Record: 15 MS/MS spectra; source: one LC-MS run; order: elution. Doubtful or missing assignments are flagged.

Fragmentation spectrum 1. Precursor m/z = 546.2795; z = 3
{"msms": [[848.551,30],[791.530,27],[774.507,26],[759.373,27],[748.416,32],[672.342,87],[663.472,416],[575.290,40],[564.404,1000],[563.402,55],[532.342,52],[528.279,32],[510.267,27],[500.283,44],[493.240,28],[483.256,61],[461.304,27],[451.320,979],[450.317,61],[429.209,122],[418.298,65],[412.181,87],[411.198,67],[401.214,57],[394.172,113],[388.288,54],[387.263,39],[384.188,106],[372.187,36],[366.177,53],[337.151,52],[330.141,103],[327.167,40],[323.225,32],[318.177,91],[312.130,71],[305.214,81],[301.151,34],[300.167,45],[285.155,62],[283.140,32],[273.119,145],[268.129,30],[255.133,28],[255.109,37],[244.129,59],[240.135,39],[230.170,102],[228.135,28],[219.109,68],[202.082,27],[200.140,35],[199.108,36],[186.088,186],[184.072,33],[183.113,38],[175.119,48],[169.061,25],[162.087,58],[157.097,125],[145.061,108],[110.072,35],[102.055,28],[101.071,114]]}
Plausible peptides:
  (+304.21)-INTDESPNTANR as its M+1 isotope, moderate
What each peak is:
102.06 → immonium E
175.12 → y1
305.21 → cleaved tag
418.30 → b1
532.34 → b2
575.29 → y5
672.34 → y6
748.42 → b4
759.37 → y7

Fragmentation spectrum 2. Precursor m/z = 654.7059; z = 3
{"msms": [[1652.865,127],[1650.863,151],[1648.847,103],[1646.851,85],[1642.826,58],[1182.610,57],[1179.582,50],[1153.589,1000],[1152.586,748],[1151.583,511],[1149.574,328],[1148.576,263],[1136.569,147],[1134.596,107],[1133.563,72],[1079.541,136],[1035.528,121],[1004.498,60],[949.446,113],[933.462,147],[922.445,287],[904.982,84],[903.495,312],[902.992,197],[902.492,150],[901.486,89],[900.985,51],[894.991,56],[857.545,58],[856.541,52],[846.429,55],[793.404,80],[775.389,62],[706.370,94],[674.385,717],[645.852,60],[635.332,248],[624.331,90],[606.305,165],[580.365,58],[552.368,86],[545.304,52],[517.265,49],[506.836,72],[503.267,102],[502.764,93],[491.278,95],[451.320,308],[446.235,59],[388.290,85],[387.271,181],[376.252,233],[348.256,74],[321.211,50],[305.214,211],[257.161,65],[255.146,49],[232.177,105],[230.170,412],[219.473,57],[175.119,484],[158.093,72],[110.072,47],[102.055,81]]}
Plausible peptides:
  (+304.21)-ADDVEDK(+304.21)EK(+304.21) as its M+1 isotope, strong
Molecular formula: C66[13C]21H144N14[15N]6O29; Monoisotopic mass: 1960.0935 Da; Order not shown by the fragments: V4-D6
What each peak is:
102.06 → immonium E
305.21 → cleaved tag
348.26 → a1
376.25 → b1
451.32 → y1
491.28 → b2
506.84 → y3++
580.37 → y2
606.31 → b3
949.45 → b6

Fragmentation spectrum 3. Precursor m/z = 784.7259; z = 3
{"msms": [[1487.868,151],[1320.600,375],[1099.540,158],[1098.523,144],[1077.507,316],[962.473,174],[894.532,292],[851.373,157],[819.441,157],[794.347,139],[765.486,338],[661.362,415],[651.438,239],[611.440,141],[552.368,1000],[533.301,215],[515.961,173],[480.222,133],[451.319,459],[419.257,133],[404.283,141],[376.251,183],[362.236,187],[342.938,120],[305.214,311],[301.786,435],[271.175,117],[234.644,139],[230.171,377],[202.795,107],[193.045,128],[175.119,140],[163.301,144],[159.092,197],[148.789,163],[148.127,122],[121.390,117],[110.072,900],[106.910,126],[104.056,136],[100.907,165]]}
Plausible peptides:
  (+304.21)-GGNQWDDGADHENVTK(+304.21) as its M+1 isotope, very strong
Molecular formula: C87[13C]14H153N25[15N]4O35; Monoisotopic mass: 2350.1435 Da; Order not shown by the fragments: W5-D6, G8-D10
What each peak is:
110.07 → immonium H
159.09 → immonium W
305.21 → cleaved tag
362.24 → b1
419.26 → b2
451.32 → y1
480.22 → internal HENV
533.30 → b3
552.37 → y2
651.44 → y3
661.36 → b4
765.49 → y4
894.53 → y5
962.47 → b6
1077.51 → b7
1320.60 → b10

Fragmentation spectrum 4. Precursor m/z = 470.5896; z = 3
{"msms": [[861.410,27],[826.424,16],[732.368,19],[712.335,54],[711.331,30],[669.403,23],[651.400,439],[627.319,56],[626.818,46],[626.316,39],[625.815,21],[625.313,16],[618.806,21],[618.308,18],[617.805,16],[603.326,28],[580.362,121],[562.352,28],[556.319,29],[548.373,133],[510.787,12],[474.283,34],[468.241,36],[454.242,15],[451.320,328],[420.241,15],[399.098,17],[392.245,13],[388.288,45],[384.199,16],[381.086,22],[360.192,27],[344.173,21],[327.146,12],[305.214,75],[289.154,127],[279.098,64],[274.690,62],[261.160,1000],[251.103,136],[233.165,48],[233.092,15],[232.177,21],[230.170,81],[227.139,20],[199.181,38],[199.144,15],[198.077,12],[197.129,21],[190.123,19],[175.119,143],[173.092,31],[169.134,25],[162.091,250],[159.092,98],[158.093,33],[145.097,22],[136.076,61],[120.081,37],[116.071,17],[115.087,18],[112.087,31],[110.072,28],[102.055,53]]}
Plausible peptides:
  (+304.21)-SREEELWR as its M+1 isotope, strong
Molecular formula: C55[13C]7H98N16[15N]2O19; Monoisotopic mass: 1407.7431 Da; Order not shown by the fragments: L6-W7
What each peak is:
102.06 → immonium E
112.09 → immonium R-NH3
158.09 → y1-NH3
159.09 → immonium W
175.12 → y1
305.21 → cleaved tag
344.17 → y2-NH3
392.25 → b1
468.24 → b5++
474.28 → y3
603.33 → y4
732.37 → y5
861.41 → y6

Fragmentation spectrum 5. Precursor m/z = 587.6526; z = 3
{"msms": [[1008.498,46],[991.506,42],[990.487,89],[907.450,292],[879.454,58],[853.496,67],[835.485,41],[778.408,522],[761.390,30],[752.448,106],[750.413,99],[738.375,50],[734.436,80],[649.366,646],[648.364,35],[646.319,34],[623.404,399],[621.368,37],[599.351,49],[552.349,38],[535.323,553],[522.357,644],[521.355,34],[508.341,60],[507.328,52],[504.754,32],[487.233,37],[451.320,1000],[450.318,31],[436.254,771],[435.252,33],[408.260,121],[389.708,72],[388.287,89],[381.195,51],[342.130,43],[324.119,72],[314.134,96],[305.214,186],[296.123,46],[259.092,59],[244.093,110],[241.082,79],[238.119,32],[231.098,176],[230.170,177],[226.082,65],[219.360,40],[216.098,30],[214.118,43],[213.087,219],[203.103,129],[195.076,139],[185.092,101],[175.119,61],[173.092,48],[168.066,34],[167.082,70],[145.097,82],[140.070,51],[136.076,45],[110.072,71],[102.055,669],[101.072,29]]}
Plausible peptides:
  (+304.21)-MVNEETETAK(+304.21) as its M+1 isotope, very strong
Molecular formula: C62[13C]14H128N14[15N]4O26S; Monoisotopic mass: 1758.9319 Da; Order not shown by the fragments: none
What each peak is:
102.06 → immonium E
145.10 → internal TA-CO
173.09 → internal TA
203.10 → internal ET-CO
213.09 → internal ET-H2O
214.12 → internal VN
216.10 → internal NE-CO
226.08 → internal NE-H2O
231.10 → internal ET
241.08 → internal EE-H2O
244.09 → internal NE
259.09 → internal EE
305.21 → cleaved tag
408.26 → a1
436.25 → b1
451.32 → y1
507.33 → a2
522.36 → y2
535.32 → b2
621.37 → a3
623.40 → y3
649.37 → b3
734.44 → y4-H2O
750.41 → a4
752.45 → y4
778.41 → b4
835.49 → y5-H2O
853.50 → y5
879.45 → a5
907.45 → b5
990.49 → b6-H2O
1008.50 → b6

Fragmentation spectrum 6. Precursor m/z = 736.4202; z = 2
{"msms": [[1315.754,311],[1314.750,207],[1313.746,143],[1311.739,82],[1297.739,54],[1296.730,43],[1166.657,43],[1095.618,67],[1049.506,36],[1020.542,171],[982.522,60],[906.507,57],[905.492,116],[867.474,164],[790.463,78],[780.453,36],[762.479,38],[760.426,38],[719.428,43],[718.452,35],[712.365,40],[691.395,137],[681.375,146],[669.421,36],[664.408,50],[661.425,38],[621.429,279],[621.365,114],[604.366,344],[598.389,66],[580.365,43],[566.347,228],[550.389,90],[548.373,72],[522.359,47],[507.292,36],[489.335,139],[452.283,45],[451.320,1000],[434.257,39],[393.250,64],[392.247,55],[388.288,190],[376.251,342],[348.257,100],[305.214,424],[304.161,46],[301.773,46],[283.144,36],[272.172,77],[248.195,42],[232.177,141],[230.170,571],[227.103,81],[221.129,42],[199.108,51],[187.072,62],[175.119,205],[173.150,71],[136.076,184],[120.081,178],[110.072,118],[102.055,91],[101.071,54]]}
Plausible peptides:
  (+304.21)-ALDSVDDK(+304.21) as its M+1 isotope, very strong
Molecular formula: C51[13C]14H109N11[15N]4O22; Monoisotopic mass: 1469.8223 Da; Organism: Arabidopsis thaliana; Order not shown by the fragments: none
What each peak is:
305.21 → cleaved tag
348.26 → a1
376.25 → b1
451.32 → y1
489.34 → b2
566.35 → y2
604.37 → b3
681.38 → y3
691.40 → b4
790.46 → b5
867.47 → y5
905.49 → b6

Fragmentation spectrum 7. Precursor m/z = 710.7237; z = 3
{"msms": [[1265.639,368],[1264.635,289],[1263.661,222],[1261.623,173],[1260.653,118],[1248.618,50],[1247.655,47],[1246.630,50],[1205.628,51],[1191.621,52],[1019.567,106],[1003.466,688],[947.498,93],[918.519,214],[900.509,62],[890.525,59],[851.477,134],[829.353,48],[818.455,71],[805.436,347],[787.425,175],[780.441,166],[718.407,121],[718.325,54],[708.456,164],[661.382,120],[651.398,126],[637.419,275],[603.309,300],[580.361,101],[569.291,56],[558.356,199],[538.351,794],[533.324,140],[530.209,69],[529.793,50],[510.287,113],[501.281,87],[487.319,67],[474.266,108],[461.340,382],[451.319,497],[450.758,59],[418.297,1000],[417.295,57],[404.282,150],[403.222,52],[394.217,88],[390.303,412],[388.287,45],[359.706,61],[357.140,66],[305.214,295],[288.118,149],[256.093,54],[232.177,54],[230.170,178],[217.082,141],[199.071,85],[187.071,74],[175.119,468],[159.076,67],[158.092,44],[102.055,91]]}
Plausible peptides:
  (+304.21)-VEQGSLTGESEAVSK(+304.21) as its M+1 isotope, very strong
Molecular formula: C78[13C]14H155N19[15N]4O33; Monoisotopic mass: 2128.1509 Da; Order not shown by the fragments: G8-E9, S10-E11
What each peak is:
102.06 → immonium E
288.12 → internal TGE
305.21 → cleaved tag
404.28 → b1
451.32 → y1
533.32 → b2
538.35 → y2
637.42 → y3
661.38 → b3
708.46 → y4
718.41 → b4
787.43 → b5-H2O
805.44 → b5
890.53 → a6
900.51 → b6-H2O
918.52 → b6
1019.57 → b7
1205.63 → b9

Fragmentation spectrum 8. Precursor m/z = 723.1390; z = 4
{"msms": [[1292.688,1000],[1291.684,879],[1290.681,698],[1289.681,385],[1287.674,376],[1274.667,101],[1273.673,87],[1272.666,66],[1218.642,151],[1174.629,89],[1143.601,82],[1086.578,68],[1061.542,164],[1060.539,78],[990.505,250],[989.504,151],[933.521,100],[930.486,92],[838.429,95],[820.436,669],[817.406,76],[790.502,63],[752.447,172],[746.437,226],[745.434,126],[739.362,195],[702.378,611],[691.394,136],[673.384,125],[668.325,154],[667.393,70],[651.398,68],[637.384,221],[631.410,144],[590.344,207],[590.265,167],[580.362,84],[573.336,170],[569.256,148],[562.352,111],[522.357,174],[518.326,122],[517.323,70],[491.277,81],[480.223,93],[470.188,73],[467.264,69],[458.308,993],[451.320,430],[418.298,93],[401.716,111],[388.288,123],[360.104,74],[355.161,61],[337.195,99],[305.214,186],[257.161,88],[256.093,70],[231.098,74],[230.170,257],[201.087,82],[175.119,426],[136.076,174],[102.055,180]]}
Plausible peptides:
  (+304.21)-EGVTEIAEAEK(+304.21)ENNEGEK(+304.21) as its M+1 isotope, strong
Molecular formula: C104[13C]21H205N25[15N]6O45; Monoisotopic mass: 2887.5232 Da; Order not shown by the fragments: E1-G2, A7-E15
What each peak is:
102.06 → immonium E
305.21 → cleaved tag
451.32 → y1
491.28 → b2
562.35 → a3
580.36 → y2
590.34 → b3
637.38 → y3
673.38 → b4-H2O
691.39 → b4
820.44 → b5
933.52 → b6

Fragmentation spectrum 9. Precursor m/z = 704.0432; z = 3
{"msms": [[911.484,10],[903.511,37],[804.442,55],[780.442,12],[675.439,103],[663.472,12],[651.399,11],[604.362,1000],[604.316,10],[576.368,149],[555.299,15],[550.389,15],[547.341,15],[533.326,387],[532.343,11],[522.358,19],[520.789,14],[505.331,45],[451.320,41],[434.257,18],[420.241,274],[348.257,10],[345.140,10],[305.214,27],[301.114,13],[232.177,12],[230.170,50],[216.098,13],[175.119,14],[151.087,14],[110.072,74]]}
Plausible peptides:
  (+304.21)-ELQEVHSAMEEAK(+304.21) as its M+1 isotope, strong
Molecular formula: C78[13C]14H151N19[15N]4O30S; Monoisotopic mass: 2108.1069 Da; Order not shown by the fragments: Q3-E4, S7-A8
What each peak is:
110.07 → immonium H
305.21 → cleaved tag
434.26 → b1
451.32 → y1
505.33 → y2-NH3
520.79 → b6++
522.36 → y2
547.34 → b2
555.30 → b7-H2O++
651.40 → y3
780.44 → y4
804.44 → b4
903.51 → b5
911.48 → y5

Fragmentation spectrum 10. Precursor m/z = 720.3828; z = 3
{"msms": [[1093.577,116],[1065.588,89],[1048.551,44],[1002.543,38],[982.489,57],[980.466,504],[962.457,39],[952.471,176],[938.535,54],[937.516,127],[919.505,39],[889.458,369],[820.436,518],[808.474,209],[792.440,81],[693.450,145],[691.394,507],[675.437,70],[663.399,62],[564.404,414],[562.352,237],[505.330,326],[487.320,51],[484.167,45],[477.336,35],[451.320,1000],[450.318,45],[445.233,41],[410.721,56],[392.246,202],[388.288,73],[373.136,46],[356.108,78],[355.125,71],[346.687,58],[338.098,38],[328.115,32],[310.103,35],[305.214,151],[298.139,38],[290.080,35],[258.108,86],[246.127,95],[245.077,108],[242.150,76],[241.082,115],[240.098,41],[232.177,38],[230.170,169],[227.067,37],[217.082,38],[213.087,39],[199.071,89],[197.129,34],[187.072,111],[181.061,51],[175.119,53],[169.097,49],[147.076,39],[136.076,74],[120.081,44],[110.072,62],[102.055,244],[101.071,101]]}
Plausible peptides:
  (+304.21)-SIGEEC(+57.02)IQEDELK(+304.21) as its M+1 isotope, very strong
Molecular formula: C79[13C]14H154N18[15N]4O33S; Monoisotopic mass: 2157.1120 Da; Order not shown by the fragments: I7-Q8
What each peak is:
101.07 → immonium Q
102.06 → immonium E
187.07 → internal GE
217.08 → internal ED-CO
227.07 → internal ED-H2O
240.10 → internal QE-H2O
242.15 → internal IQ
245.08 → internal ED
258.11 → internal QE
290.08 → internal EC(+57.02)
305.21 → cleaved tag
355.13 → internal QED-H2O
373.14 → internal QED
392.25 → b1
451.32 → y1
477.34 → a2
487.32 → b2-H2O
505.33 → b2
562.35 → b3
564.40 → y2
663.40 → a4
675.44 → y3-H2O
691.39 → b4
693.45 → y3
792.44 → a5
808.47 → y4
820.44 → b5
919.51 → y5-H2O
937.52 → y5
952.47 → a6
962.46 → b6-H2O
980.47 → b6
1048.55 → y6-NH3

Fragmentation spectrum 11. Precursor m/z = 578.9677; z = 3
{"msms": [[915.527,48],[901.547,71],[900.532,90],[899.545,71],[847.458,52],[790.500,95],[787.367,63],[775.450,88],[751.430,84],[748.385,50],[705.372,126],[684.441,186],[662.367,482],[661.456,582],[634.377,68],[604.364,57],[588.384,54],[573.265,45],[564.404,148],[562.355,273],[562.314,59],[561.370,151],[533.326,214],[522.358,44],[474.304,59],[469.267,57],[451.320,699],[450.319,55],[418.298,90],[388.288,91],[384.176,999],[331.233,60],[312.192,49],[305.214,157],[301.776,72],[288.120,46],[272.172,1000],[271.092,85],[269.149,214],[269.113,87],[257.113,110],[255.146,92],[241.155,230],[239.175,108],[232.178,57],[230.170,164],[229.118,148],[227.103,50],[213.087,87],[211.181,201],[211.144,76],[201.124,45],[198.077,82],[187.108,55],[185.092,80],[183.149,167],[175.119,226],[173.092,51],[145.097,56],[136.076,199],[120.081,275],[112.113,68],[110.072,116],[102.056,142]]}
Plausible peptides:
  (+304.21)-LDEITADVDADPR as its M+1 isotope, very strong
Molecular formula: C67[13C]7H121N17[15N]2O28; Monoisotopic mass: 1732.8804 Da; Order not shown by the fragments: T5-V8, D9-D11
What each peak is:
102.06 → immonium E
175.12 → y1
255.15 → y2-NH3
272.17 → y2
288.12 → internal TAD
305.21 → cleaved tag
418.30 → b1
533.33 → b2
573.27 → y5
634.38 → a3
662.37 → b3
775.45 → b4

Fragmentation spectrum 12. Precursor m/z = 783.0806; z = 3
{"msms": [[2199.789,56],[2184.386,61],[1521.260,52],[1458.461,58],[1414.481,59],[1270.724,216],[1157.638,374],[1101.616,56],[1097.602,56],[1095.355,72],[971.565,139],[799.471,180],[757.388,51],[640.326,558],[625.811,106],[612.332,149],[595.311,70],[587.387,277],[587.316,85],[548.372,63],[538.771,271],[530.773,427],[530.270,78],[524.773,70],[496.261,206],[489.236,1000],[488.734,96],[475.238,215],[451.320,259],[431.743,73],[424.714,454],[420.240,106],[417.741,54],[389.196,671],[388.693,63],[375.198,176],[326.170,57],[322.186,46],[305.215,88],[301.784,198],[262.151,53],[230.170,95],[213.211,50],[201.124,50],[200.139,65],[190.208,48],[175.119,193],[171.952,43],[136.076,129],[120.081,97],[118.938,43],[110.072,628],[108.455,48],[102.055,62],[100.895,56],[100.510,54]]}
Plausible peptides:
  (+304.21)-DGYHAEVIGEATPDILVSR as its M+1 isotope, very strong
Molecular formula: C97[13C]7H165N25[15N]2O34; Monoisotopic mass: 2345.2188 Da; Order not shown by the fragments: G2-Y3, G9-T12, P13-D14, I15-V17
What each peak is:
102.06 → immonium E
110.07 → immonium H
136.08 → immonium Y
175.12 → y1
262.15 → y2
305.22 → cleaved tag
326.17 → internal PDI
389.20 → b4++
420.24 → b1
424.71 → b5++
489.24 → b6++
538.77 → b7++
587.39 → y5
595.31 → b8++
612.33 → a3
640.33 → b3
799.47 → y7

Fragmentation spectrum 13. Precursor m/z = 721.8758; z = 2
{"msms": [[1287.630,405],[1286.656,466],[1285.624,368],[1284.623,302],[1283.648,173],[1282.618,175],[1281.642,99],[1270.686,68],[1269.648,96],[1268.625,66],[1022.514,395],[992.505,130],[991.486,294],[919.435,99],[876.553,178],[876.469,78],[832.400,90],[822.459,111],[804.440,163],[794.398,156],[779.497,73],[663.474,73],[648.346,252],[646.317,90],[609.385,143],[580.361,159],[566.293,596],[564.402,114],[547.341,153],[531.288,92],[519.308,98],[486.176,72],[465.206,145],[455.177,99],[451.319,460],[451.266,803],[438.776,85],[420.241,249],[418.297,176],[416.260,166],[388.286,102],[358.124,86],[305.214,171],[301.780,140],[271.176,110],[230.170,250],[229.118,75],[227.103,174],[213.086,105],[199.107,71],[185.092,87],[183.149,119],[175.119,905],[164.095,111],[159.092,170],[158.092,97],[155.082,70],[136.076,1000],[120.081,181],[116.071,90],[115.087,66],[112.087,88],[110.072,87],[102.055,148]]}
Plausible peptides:
  (+304.21)-DVEIDDYLR as its M+1 isotope, very strong
Molecular formula: C57[13C]7H101N13[15N]2O22; Monoisotopic mass: 1440.7421 Da; Order not shown by the fragments: I4-D5, Y7-L8
What each peak is:
102.06 → immonium E
112.09 → immonium R-NH3
136.08 → immonium Y
158.09 → y1-NH3
175.12 → y1
229.12 → internal VE
271.18 → y2-NH3
305.21 → cleaved tag
420.24 → b1
451.27 → y3
519.31 → b2
566.29 → y4
648.35 → b3
794.40 → y6
876.47 → b5
991.49 → b6
1022.51 → y8

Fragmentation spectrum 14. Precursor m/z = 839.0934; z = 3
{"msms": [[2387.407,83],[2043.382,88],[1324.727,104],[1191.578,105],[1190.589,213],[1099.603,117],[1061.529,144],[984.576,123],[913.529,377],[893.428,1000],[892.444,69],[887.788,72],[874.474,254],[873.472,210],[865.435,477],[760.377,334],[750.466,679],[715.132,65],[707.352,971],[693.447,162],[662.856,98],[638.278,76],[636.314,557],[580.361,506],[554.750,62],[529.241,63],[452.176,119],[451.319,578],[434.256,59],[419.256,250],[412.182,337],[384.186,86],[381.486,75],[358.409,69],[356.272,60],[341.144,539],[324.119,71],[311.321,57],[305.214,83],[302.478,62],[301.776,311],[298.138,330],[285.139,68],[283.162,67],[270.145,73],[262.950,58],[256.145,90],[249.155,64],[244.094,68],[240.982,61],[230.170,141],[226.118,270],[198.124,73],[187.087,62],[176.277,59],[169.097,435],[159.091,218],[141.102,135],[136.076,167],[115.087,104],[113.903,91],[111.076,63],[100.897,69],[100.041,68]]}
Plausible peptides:
  (+304.21)-ESDAWPAEPQDAYGLEK(+304.21) as its M+1 isotope, very strong
Molecular formula: C100[13C]14H170N22[15N]4O37; Monoisotopic mass: 2513.2571 Da; Organism: Arabidopsis thaliana; Order not shown by the fragments: S2-D3, P6-A7, P9-Q10
What each peak is:
136.08 → immonium Y
141.10 → internal PA-CO
159.09 → immonium W
169.10 → internal PA
198.12 → internal PQ-CO
226.12 → internal PQ
244.09 → internal QD
298.14 → internal PAE
305.21 → cleaved tag
341.14 → internal PQD
412.18 → internal PQDA
434.26 → b1
451.32 → y1
580.36 → y2
636.31 → b3
638.28 → internal PAEPQD
662.86 → y9++
693.45 → y3
707.35 → b4
750.47 → y4
865.44 → a5
893.43 → b5
913.53 → y5
984.58 → y6
1061.53 → b7
1099.60 → y7

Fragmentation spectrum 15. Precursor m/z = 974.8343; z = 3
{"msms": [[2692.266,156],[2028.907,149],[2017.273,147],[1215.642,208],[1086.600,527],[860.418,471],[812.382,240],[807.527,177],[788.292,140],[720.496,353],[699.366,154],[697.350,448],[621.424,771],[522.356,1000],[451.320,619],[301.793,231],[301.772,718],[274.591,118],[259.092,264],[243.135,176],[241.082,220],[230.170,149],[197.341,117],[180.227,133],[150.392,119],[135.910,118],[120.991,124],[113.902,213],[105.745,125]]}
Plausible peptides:
  (+304.21)-GYGDYLIEEEEGVNDQSVVAK(+304.21), strong
Molecular formula: C116[13C]14H202N26[15N]4O45; Monoisotopic mass: 2921.4791 Da; Precursor mass error: +0.7 ppm; Specificity: one end was not made by the enzyme; Order not shown by the fragments: G1-D4, E9-Q16
What each peak is:
241.08 → internal EE-H2O
243.14 → internal IE
259.09 → internal EE
451.32 → y1
522.36 → y2
621.42 → y3
697.35 → b4
720.50 → y4
807.53 → y5
860.42 → b5
1086.60 → b7
1215.64 → b8

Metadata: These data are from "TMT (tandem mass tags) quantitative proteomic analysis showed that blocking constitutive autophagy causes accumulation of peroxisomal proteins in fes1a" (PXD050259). The sample was obtained from Arabidopsis thaliana. Nine-day-old seedlings were lysed in SDT buffer, digested with trypsin by FASP, and 100 µg peptides per sample were TMT-labelled. The pooled peptides were fractionated and analysed by LC-MS/MS on a Q Exactive HF. Sample details: material: seedlings; medium: MS solid medium. Cleaved with trypsin. Acquired on Q Exactive HF with HCD.